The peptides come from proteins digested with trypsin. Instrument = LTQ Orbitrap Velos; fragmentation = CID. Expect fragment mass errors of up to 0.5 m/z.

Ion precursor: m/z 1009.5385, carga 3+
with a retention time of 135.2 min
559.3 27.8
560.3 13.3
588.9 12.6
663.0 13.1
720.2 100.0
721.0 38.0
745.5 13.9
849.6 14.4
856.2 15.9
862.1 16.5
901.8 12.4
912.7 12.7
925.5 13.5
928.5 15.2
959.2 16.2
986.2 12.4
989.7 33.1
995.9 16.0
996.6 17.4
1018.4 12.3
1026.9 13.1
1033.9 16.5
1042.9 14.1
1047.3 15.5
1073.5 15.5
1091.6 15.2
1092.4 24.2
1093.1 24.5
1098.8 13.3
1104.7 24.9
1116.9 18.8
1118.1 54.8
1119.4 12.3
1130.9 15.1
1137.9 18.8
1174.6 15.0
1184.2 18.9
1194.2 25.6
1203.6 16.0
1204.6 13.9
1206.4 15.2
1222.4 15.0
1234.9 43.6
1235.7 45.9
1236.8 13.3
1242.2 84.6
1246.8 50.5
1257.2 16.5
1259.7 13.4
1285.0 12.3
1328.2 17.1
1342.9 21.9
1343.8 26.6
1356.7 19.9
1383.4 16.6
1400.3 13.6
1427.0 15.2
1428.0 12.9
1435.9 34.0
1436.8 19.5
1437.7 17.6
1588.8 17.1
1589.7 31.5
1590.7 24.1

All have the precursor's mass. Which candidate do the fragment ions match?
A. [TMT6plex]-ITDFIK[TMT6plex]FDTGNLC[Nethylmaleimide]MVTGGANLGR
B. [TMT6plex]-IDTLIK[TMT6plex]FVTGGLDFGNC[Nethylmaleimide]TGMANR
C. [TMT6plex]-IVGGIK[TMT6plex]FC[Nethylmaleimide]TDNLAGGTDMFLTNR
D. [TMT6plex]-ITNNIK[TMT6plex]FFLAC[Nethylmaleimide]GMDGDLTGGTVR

[TMT6plex]-ITDFIK[TMT6plex]FDTGNLC[Nethylmaleimide]MVTGGANLGR, labeled A. Looking at matched b and y ions, we get 16 for A, 8 for B, 4 for C and 7 for D.

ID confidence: confident
Fragment ions:
mz,ion
559.3,b3
560.3,b3 iso1
588.9,b6^2+
720.2,b8^2+
745.5,y8
856.2,b11^2+
912.7,b12^2+
1026.9,b13^2+
1092.4,b14^2+
1104.7,y18^2+
1203.6,y11
1204.6,y11 iso1
1234.9,y20^2+
1285.0,b19^2+
1342.9,y22^2+
1427.0,b22^2+
1588.8,y15